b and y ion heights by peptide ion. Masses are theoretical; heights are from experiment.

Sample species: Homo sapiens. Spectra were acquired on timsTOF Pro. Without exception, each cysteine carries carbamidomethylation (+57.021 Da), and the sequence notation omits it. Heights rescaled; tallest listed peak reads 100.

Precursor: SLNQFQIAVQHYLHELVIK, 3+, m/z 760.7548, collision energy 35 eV
(201.123 19%) b2, (260.197 37%) y2, (315.166 83%) b3, (359.265 52%) y3, (426.271 54%) y7(2+), (443.225 93%) b4, (472.349 48%) y4, (576.332 45%) y9(2+),
(590.293 52%) b5, (689.896 44%) y11(2+), (718.352 31%) b6, (725.414 53%) y12(2+), (738.451 40%) y6, (781.956 71%) y13(2+), (831.436 42%) b7, (840.436 8%) b14(2+),
(845.986 69%) y14(2+), (851.535 52%) y7, (902.473 49%) b8, (904.958 64%) b15(2+), (919.520 100%) y15(2+), (983.549 60%) y16(2+), (1001.541 42%) b9, (1011.034 45%) b17(2+),
(1014.598 19%) y8, (1040.571 53%) y17(2+), (1151.657 8%) y9, (1279.716 48%) y10

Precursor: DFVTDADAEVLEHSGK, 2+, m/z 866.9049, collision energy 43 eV
(263.103 93%) b2, (291.166 36%) y3, (362.171 97%) b3, (428.225 57%) y4, (463.219 50%) b4, (557.268 33%) y5, (578.246 16%) b5, (649.283 49%) b6,
(670.352 100%) y6, (764.310 19%) b7, (769.420 54%) y7, (835.347 15%) b8, (898.463 24%) y8, (964.389 5%) b9, (969.500 22%) y9, (1063.458 54%) b10,
(1084.527 34%) y10, (1155.564 33%) y11, (1270.591 35%) y12, (1305.584 21%) b12, (1371.639 30%) y13, (1442.643 13%) b13, (1470.707 23%) y14

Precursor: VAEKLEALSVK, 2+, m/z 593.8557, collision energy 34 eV
(246.181 75%) y2, (300.155 43%) b3, (333.213 32%) y3, (428.250 45%) b4, (446.297 67%) y4, (517.334 90%) y5, (541.334 99%) b5, (646.377 100%) y6,
(670.377 40%) b6, (741.414 40%) b7, (759.461 69%) y7, (854.498 52%) b8, (887.556 45%) y8, (941.530 18%) b9, (1016.599 43%) y9, (1040.599 40%) b10,
(1087.636 30%) y10

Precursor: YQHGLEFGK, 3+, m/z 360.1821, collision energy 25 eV
(215.098 68%) b3(2+), (292.129 77%) b2, (300.150 85%) b5(2+), (351.203 100%) y3, (429.188 85%) b3, (480.245 35%) y4, (486.210 39%) b4, (593.329 54%) y5,
(650.351 80%) y6, (728.336 56%) b6

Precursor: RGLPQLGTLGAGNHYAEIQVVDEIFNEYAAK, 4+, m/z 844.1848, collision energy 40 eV
(532.814 100%) b11(2+), (552.325 27%) b5, (581.293 47%) y5, (695.336 86%) y6, (722.431 42%) b7, (768.408 72%) b15(2+), (803.926 59%) b16(2+), (823.478 39%) b8,
(842.404 73%) y7, (868.447 97%) b17(2+), (924.989 72%) b18(2+), (955.488 42%) y8, (989.019 64%) b19(2+), (993.584 34%) b10, (1001.494 49%) y17(2+), (1038.553 91%) b20(2+),
(1064.621 55%) b11, (1084.531 31%) y9, (1199.558 32%) y10, (1210.122 35%) b23(2+), (1219.585 77%) y22(2+), (1235.686 19%) b13, (1298.626 55%) y11, (1397.695 57%) y12

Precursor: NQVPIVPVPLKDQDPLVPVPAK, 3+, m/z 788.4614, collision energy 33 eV
(243.109 73%) b2, (315.203 47%) y3, (342.177 38%) b3, (511.324 45%) y5, (610.392 9%) y6, (651.382 36%) b6, (758.940 43%) y14(2+), (820.529 38%) y8,
(857.001 33%) y16(2+), (935.556 34%) y9, (1011.604 100%) y19(2+), (1061.138 45%) y20(2+), (1063.615 26%) y10

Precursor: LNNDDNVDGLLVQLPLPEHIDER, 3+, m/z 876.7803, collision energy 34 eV
(228.134 28%) b2, (304.162 74%) y2, (342.177 41%) b3, (419.188 72%) y3, (448.217 100%) y7(2+), (457.204 18%) b4, (532.273 20%) y4, (553.285 87%) y9(2+),
(572.231 52%) b5, (609.828 55%) y10(2+), (669.331 20%) y5, (673.857 62%) y11(2+), (686.274 20%) b6, (723.391 34%) y12(2+), (779.933 63%) y13(2+), (785.342 17%) b7,
(836.475 54%) y14(2+), (864.986 41%) y15(2+), (895.427 55%) y7, (900.369 19%) b8, (922.499 36%) y16(2+), (957.391 40%) b9, (972.033 40%) y17(2+), (1070.475 24%) b10,
(1086.568 34%) y19(2+), (1105.564 40%) y9, (1105.576 39%) b20(2+), (1144.082 76%) y20(2+), (1163.090 40%) b21(2+), (1183.559 61%) b11, (1201.103 46%) y21(2+), (1218.648 17%) y10,
(1282.627 16%) b12, (1346.706 8%) y11, (1410.686 26%) b13

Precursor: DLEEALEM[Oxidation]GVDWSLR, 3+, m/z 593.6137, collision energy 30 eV
(229.118 53%) b2, (288.203 23%) y2, (358.161 8%) b3, (375.235 30%) y3, (487.203 34%) b4, (490.237 64%) y8(2+), (554.758 45%) y9(2+), (558.241 17%) b5,
(561.314 86%) y4, (671.325 34%) b6, (676.341 100%) y5, (775.410 48%) y6, (800.367 24%) b7, (832.403 33%) y14(2+), (832.431 22%) y7, (979.467 24%) y8,
(1103.493 32%) b10, (1108.509 18%) y9, (1221.593 28%) y10

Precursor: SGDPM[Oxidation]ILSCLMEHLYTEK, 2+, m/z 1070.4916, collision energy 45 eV
(377.203 61%) y3, (504.176 100%) b5, (540.266 76%) y4, (617.260 45%) b6, (653.350 73%) y5, (730.344 61%) b7, (790.409 33%) y6, (817.376 72%) b8,
(919.452 15%) y7, (977.407 28%) b9, (1050.492 65%) y8, (1350.574 15%) b12, (1523.723 76%) y12

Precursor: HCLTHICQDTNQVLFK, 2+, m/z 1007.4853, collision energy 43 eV
(411.181 45%) b3, (512.229 75%) b4, (634.392 51%) y5, (649.287 78%) b5, (762.372 100%) b6, (849.483 94%) y7, (922.402 100%) b7, (1050.461 31%) b8,
(1380.578 96%) b11, (1502.742 19%) y12

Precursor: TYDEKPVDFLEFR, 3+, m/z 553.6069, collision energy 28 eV
(265.118 48%) b2, (322.187 100%) y2, (451.230 30%) y3, (511.769 73%) y8(2+), (564.314 43%) y4, (575.816 55%) y9(2+), (711.382 48%) y5, (734.336 41%) b6,
(779.383 52%) y12(2+), (826.409 57%) y6, (925.478 38%) y7, (1022.531 10%) y8, (1095.499 67%) b9